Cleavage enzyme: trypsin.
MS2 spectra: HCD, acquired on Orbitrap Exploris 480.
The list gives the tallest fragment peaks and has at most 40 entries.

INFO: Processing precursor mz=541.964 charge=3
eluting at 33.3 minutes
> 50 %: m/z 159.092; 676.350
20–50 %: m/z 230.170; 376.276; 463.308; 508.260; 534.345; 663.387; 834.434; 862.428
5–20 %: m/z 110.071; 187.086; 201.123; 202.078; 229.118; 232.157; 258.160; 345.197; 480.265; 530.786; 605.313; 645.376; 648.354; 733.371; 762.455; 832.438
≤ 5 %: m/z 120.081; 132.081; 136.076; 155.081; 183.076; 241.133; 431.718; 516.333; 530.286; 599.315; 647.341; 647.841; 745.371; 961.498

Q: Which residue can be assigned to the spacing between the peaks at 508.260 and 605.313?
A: Gap of 97.053 observed, consistent with residue mass 97.053 for proline (P).

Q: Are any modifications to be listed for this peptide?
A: Modified: yes (a TMT 6/10/11-plex tag on the N-terminus and a TMT 6/10/11-plex tag on K10).

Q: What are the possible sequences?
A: [TMT6plex]-DYPAWVEASK[TMT6plex]
Confidence: confident

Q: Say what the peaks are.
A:
y1 376.276
y2 463.308
y2++ 232.157
y3 534.345
y4 663.387
y5 762.455
b1 345.197
b2 508.260
b3 605.313
b4 676.350
b5 862.428
b6 961.498
y3-H2O 516.333
y4-H2O 645.376
a2 480.265
a4 648.354
a5 834.434
internal VE-CO 201.123
internal VE 229.118
imm(Y) 136.076
imm(W) 159.092
intact tag 230.170